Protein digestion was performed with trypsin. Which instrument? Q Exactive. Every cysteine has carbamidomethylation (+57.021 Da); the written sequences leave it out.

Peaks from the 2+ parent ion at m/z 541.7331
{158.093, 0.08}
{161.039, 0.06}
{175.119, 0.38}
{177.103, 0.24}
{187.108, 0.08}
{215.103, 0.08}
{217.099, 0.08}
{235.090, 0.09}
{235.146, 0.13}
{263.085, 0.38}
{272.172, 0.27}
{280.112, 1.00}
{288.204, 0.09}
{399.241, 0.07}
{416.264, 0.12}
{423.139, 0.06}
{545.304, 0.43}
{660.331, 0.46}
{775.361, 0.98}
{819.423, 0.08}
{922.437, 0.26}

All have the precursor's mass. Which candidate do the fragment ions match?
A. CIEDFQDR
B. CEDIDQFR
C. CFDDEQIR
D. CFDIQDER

The answer is C. b and y ions with a match: 2 for A, 2 for B, 8 for C and 5 for D.

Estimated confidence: 99%
Ion assignments:
158.09: y1-NH3
175.12: y1
280.11: a2
288.20: y2
399.24: y3-NH3
416.26: y3
423.14: b3
545.30: y4
660.33: y5
775.36: y6
922.44: y7